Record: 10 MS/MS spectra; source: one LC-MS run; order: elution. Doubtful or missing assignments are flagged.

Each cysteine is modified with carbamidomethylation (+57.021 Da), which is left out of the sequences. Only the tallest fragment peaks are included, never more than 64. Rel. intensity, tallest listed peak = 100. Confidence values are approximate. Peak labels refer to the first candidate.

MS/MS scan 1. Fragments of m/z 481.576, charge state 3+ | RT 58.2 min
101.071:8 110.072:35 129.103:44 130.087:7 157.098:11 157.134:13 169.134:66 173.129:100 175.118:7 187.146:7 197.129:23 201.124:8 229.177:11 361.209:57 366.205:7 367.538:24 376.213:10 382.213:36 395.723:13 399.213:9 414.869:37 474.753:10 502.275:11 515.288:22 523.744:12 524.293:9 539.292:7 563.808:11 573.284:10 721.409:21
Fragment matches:
110.072,imm. H
129.103,int(VG-CO)
157.098,int(VG)
169.134,int(VP-CO)
173.129,a2
175.118,y1
197.129,int(VP)
201.124,b2
361.209,y6++
395.723,y7-H3PO4++
399.213,y3
414.869,y11+++
474.753,y9-H3PO4++
523.744,y9++
524.293,y10-H3PO4++
573.284,y10++
721.409,y6
Candidate peptides:
  TVPVGTS(ph)PPKHSR, 98%
PTMs: phosphorylation on S7
Share of listed intensity explained: 73%

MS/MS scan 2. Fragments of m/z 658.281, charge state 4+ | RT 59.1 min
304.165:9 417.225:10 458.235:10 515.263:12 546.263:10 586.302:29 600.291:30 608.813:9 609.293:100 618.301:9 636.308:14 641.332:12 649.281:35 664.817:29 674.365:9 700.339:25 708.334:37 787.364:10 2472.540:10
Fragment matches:
417.225,y3
458.235,b4
515.263,b5
546.263,y4
586.302,b6
636.308,y12-H3PO4++
664.817,y13-H3PO4++
674.365,y5
700.339,b7
708.334,y14-H3PO4++
787.364,b8
Candidate peptides:
  RSDVGANSGDGTSGGGS(ph)DDAIKENQR, 90%
PTMs: phosphorylation on S17
Share of listed intensity explained: 48%

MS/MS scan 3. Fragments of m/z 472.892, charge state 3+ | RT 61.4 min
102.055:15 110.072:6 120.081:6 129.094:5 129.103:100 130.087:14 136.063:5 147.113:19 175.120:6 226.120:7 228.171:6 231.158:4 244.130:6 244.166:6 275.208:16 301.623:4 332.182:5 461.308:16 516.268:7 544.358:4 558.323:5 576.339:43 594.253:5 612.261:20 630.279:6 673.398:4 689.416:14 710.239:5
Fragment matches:
129.103,y1-H2O
130.087,y1-NH3
147.113,y1
226.120,b2-H2O
228.171,int(VK)
231.158,y4++
244.130,b2
275.208,y2
461.308,y4
558.323,y5-H2O
576.339,y5
630.279,b6-H3PO4
689.416,y6
710.239,b6-H2O
Candidate peptides:
  DKTS(ph)DTLDSVKK, 60%
  DKT(ph)SDTLDSVKK, 35%
  DKTSDT(ph)LDSVKK, 5%
The peaks do not settle the modification site.

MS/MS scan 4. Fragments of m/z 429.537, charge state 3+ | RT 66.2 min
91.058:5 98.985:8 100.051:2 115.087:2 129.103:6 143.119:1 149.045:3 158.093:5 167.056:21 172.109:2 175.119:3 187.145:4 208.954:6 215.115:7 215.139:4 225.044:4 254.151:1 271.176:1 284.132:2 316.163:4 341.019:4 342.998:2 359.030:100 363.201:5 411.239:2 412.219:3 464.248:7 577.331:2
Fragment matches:
158.093,y1-NH3
175.119,y1
363.201,y3
464.248,y4
577.331,y5
Candidate peptides:
  AKS(ph)DIDLTSTR, 90%
PTMs: phosphorylation on S3
Share of listed intensity explained: 10%

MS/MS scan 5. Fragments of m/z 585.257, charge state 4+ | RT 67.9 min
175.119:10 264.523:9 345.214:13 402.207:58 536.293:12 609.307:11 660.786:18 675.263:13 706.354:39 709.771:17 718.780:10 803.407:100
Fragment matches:
175.119,y1
402.207,y7++
609.307,y5
675.263,b11++
706.354,y6
709.771,b12-H2O++
718.780,b12++
803.407,y7
Candidate peptides:
  KRTHDEADDS(ph)NSVPPTEFGR, 40%
  KRT(ph)HDEADDSNSVPPTEFGR, 40%
  KRTHDEADDSNS(ph)VPPTEFGR, 5%
The peaks do not settle the modification site.

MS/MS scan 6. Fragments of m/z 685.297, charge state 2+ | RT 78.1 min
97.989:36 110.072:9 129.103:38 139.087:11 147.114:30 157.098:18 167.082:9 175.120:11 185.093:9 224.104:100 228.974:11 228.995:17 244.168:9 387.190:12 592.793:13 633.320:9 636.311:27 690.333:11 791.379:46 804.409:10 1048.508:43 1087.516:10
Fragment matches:
129.103,y1-H2O
147.114,y1
167.082,b2-H3PO4
224.104,b3-H3PO4
387.190,y3-H2O
592.793,y12-H2O++
633.320,y5
636.311,prec-H3PO4++
690.333,y6
791.379,y7
1048.508,y10
1087.516,y11-H2O
Candidate peptides:
  S(ph)PGGSITGLDEEK, 80%
  SPGGS(ph)ITGLDEEK, 20%
The peaks do not settle the modification site.

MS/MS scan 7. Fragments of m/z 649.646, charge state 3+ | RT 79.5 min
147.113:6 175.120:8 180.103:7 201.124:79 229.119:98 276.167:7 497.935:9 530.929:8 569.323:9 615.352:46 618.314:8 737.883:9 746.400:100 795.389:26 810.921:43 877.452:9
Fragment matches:
175.120,y1
201.124,a2
229.119,b2
276.167,y2
569.323,y10-H3PO4++
615.352,y5
618.314,y10++
746.400,y13-H3PO4++
795.389,y13++
810.921,y14-H3PO4++
Candidate peptides:
  VEEPEQIRSPS(ph)PEITR, 50%
  VEEPEQIRS(ph)PSPEITR, 40%
The peaks do not settle the modification site.

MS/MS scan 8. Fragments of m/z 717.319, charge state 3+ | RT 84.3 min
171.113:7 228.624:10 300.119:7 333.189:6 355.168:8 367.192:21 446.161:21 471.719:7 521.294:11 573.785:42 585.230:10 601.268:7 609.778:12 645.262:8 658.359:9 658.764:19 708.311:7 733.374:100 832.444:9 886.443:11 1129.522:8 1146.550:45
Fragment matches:
446.161,b7++
573.785,y9++
658.359,y5
886.443,y7
1146.550,y9
Candidate peptides:
  T(ph)PCSDIHIPYNNPEKER, 70%
  TPCS(ph)DIHIPYNNPEKER, 15%
The peaks do not settle the modification site.

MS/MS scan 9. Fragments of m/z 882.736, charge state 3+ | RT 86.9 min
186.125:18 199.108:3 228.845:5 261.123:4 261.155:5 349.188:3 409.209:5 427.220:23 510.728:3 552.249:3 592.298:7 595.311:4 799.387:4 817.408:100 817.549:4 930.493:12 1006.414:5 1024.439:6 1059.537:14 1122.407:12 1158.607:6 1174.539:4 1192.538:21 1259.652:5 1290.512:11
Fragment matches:
186.125,y2-H2O
199.108,int(PT)
261.155,y3
409.209,y8++
427.220,int(PTVE)
592.298,y6
595.311,int(PAPTVE)
817.408,y8
930.493,y9
1024.439,b11-H3PO4
1059.537,y10
1122.407,b11
1158.607,y11
1192.538,b13-H3PO4
1259.652,y12
1290.512,b13
Candidate peptides:
  GSGIS(ph)ESHDTAPAPTVEIPQTTEGGK, 30%
  GSGISES(ph)HDTAPAPTVEIPQTTEGGK, 25%
  GS(ph)GISESHDTAPAPTVEIPQTTEGGK, 20%
  GSGISESHDT(ph)APAPTVEIPQTTEGGK, 10%
The peaks do not settle the modification site.

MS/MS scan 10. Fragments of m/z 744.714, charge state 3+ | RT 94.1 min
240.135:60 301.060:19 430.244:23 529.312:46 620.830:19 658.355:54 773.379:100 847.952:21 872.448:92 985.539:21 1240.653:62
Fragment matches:
240.135,b2-H2O
430.244,y4
529.312,y5
620.830,y12++
658.355,y6
773.379,y7
847.952,y17++
872.448,y8
985.539,y9
1240.653,y12
Candidate peptides:
  EKLS(ph)PGTAKPSALVDEVSAPR, 85%
  anything else, 15%
PTMs: phosphorylation on S4
Share of listed intensity explained: 96%

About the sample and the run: Species of origin: Caenorhabditis elegans. Young adult worms sonicated in PTS buffer; biotinylated proteins enriched on streptavidin agarose; reduced, alkylated, trypsin digested, detergent removed, C18 desalted. Conditions of this sample: material: whole animals, neuronal proteins labelled by TurboID; genotype: pan-neuronal pkc-1(A160E) gain of function; pan-neuronal TurboID; time: young adult; extract: streptavidin-enriched proteins, phosphopeptides. The digest was prepared with trypsin. Instrument and fragmentation method: Q Exactive HF, HCD.